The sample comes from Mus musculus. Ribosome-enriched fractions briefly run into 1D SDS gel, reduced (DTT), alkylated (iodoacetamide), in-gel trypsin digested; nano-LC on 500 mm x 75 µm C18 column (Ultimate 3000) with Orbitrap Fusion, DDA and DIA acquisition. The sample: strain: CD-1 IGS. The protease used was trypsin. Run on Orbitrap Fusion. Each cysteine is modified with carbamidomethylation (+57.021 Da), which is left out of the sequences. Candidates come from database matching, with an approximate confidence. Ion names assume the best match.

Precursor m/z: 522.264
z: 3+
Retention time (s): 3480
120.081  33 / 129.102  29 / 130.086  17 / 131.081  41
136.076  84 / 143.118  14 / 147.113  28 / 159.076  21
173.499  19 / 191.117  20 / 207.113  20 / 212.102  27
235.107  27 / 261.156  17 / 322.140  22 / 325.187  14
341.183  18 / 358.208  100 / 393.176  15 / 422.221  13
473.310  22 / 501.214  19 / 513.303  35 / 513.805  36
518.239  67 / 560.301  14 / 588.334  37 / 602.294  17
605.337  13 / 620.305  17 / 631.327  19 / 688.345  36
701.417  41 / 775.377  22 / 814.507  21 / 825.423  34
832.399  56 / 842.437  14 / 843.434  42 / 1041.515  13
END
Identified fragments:
147.113 → y(1) +K
261.156 → y(2) +N
131.081 → y(2)++
358.208 → y(3) +P
518.239 → y(4) +C
631.327 → y(5) +I
688.345 → y(6) +G
775.377 → y(7) +S
832.399 → y(8) +G
159.076 → b(2) +SA
322.140 → b(3) +Y
393.176 → b(4) +A
620.305 → b(7) +LGG
129.102 → y(1)-H2O
130.086 → y(1)-NH3
341.183 → y(3)-NH3
501.214 → y(4)-NH3
1041.515 → y(11)-H2O
602.294 → b(7)-H2O
207.113 → internal AY-CO
212.102 → internal PN
235.107 → internal AY
136.076 → immonium Y
Best hit: SAYALGGLGSGICPNK
Match probability: 0.99
Modified residues: only the fixed ones
Elemental formula: C67H109N19O22S
Monoisotopic mass: 1563.7715 Da
Share of listed intensity explained: 64%
Bond coverage: 12 of 15
Source protein: Carbamoyl-phosphate synthase [ammonia], mitochondrial (Cps1, Q8C196)
Residues: 588-603
Organism: Mus musculus
Order not shown by the fragments: S1-A2, L5-G7